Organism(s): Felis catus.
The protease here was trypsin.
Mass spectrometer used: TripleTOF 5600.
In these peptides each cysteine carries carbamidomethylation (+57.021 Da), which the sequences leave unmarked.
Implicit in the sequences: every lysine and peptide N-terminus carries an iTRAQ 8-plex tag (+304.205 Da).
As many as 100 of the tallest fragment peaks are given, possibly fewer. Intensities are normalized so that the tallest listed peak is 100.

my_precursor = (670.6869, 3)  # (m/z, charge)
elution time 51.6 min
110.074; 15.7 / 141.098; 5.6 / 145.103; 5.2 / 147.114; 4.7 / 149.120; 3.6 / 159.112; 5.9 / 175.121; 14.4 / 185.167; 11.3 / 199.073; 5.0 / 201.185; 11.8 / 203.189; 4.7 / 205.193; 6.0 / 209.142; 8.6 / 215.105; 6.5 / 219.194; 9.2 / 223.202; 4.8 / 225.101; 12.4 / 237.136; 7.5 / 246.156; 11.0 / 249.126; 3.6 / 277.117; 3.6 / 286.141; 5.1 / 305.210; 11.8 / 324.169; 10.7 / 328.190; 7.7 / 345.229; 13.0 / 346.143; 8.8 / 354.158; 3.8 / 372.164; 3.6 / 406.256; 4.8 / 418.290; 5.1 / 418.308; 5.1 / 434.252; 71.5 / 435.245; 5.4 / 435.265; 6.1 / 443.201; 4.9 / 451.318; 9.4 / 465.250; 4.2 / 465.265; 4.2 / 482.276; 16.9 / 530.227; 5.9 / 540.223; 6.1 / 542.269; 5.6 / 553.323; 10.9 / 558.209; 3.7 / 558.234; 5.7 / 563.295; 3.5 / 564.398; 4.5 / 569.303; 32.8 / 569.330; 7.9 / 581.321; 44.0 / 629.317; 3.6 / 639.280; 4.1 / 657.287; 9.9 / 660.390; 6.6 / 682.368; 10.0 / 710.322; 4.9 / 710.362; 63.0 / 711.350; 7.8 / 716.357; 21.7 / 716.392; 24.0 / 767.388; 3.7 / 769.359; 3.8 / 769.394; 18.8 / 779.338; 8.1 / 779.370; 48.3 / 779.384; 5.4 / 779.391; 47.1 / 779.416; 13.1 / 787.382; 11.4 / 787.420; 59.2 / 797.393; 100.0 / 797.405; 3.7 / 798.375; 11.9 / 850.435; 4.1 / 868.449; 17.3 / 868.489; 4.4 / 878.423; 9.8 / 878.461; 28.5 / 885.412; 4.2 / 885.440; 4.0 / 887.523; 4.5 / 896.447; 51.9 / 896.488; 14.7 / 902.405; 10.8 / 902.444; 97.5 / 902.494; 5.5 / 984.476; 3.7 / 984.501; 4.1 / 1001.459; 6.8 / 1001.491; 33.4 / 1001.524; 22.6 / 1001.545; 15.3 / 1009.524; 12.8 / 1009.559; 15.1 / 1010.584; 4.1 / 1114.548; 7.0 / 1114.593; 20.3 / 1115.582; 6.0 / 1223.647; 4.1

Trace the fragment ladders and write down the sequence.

At charge 3+, a precursor m/z of 670.6869 gives a neutral mass of 2009.039 Da.

y series (read from the C-terminus; start 19.018, water plus a proton):
y1 175.121: +156.103 = R
y2 246.156: +71.035 = A
y3 345.229: +99.073 = V
y4 482.276: +137.047 = H
y6 716.392: +234.116 = possibly A + Y, or F + S, or H + P (order not shown)
y7 787.420: +71.028 = A
y8 902.444: +115.024 = D
y9 1001.524: +99.080 = V
y10 1114.593: +113.069 = L/I
MH+ minus the last y ion: 895.45 = a gap (residues unknown)

b ladder, starting at 1.007 for a proton, read from the N-terminus:
b1 434.252: +433.245 = E with the terminal +304.21
b2 581.321: +147.069 = F
b3 710.362: +129.041 = E
b4 797.393: +87.031 = S
b6 1009.559: +212.166 = possibly L/I + V (order not shown)
b8 1223.647: +214.088 = possibly D + V (order not shown)

Between the cleavages of b 797.393 and y 1114.593, by the precursor mass: 99.07 = V

These steps get as far as EFESVLVDA(234.116 Da)HVAR, leaving the gaps open. L stands for leucine or isoleucine, which have the same mass.

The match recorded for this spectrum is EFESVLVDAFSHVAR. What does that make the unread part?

FS weighs 234.100, for the gap of 234.116.
The whole peptide comes to 2009.052 Da, against 2009.039 measured.

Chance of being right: 99%
Fragment matches: [(175.121, "y1"), (246.156, "y2"), (345.229, "y3"), (482.276, "y4"), (716.392, "y6"), (787.420, "y7"), (902.444, "y8"), (1001.524, "y9"), (1114.593, "y10"), (434.252, "b1"), (581.321, "b2"), (710.362, "b3"), (797.393, "b4"), (1009.559, "b6"), (1223.647, "b8"), (465.250, "y4-NH3"), (885.412, "y8-NH3"), (984.501, "y9-NH3"), (779.391, "b4-H2O"), (878.461, "b5-H2O"), (406.256, "a1"), (553.323, "a2"), (682.368, "a3"), (237.136, "int. HV"), (277.117, "int. FE"), (286.141, "int. VDA"), (324.169, "int. SHV"), (354.158, "int. FSH-H2O"), (372.164, "int. FSH"), (443.201, "int. AFSH"), (110.074, "imm H"), (305.210, "whole tag")]